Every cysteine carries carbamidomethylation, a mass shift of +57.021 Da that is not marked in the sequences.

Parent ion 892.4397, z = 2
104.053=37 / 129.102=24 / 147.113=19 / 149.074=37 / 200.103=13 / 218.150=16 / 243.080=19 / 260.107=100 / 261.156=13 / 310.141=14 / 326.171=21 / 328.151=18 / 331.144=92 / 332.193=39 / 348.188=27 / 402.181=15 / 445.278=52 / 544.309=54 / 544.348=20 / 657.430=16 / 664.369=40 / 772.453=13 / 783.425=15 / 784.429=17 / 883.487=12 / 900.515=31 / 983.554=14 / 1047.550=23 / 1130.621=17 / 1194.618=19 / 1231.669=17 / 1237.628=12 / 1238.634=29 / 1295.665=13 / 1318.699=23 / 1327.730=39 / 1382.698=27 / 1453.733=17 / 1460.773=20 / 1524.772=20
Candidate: MQAASTFM(ox)QDLVLNAK
Assignment confidence: 99%
PTMs: oxidation on M8
Calculated monoisotopic mass: 1782.8644 Da
Explained intensity: 68%
Bond coverage: 14 of 15
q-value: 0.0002
Cleavage: one end was not made by the enzyme
Order not fixed by the main ion series: M1-Q2
Peak identities:
M immonium 104.053
y1-H2O 129.102
y1 147.113
int QA 200.103
y2 218.150
b2-NH3 243.080
b2 260.107
b3 331.144
y3 332.193
b4 402.181
y4 445.278
y5 544.348
y6 657.430
y7 772.453
y8-NH3 883.487
y8 900.515
y9-CH4SO 983.554
y9 1047.550
y10-CH4SO 1130.621
y10 1194.618
y11-CH4SO 1231.669
y11 1295.665
y12-CH4SO 1318.699
y12 1382.698
y13 1453.733
y14-CH4SO 1460.773
y14 1524.772

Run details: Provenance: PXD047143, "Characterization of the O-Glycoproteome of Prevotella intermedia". The biological material was derived from Prevotella intermedia ATCC 25611 = DSM 20706. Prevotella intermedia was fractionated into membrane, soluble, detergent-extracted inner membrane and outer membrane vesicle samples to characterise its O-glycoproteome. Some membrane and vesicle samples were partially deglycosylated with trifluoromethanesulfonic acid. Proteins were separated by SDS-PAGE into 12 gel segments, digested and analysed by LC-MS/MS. Sample conditions: strain: ATCC 25611. Proteins were subjected to digestion with trypsin. The peptides were measured on Orbitrap Fusion Lumos.